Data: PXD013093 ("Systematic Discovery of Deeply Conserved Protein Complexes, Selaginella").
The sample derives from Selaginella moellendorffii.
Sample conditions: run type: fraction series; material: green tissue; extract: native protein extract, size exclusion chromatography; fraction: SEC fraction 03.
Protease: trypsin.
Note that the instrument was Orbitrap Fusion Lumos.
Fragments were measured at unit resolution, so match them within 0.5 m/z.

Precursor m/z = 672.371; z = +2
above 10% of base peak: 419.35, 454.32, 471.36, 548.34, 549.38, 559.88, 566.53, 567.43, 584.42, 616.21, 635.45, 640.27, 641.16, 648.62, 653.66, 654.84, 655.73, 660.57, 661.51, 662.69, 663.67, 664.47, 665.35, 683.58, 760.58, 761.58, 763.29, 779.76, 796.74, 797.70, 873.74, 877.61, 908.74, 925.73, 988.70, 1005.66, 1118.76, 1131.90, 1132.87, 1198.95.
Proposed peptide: VLSGNLVLEPM(ox)R, near certain, 99%
Elemental formula: C58H102N16O18S; Calculated monoisotopic mass: 1342.7279 Da; Intensity explained: 55%; Backbone bonds with an ion: 6 of 11; Protein match: ER membrane protein complex subunit 7 beta-sandwich domain-containing protein (SELMODRAFT_131306, D8T3U3); Residues: 70-81; Protein's organism: Selaginella moellendorffii; Precursor neutral mass: 1342.727 Da; Residues the ladder does not order: V1-L2, S3-N5, P10-R12
Fragment ions: 663.67 [precursor-H2O++], 661.51 [y5+], 548.34 [y4+], 760.58 [y6+], 419.35 [y3+], 662.69 [y5+ 13C], 925.73 [b9+], 566.53 [y10++ or b6-H2O+], 1131.90 [y10+], 796.74 [b8+], 779.76 [b8-NH3+], 584.42 [b6+], 1132.87 [y10+ 13C], 908.74 [b9-NH3+], 761.58 [y6+ 13C], 683.58 [b7+], 454.32 [b5-NH3+], 873.74 [y7+], 471.36 [b5+], 797.70 [b8+ 13C], 549.38 [y4+ 13C]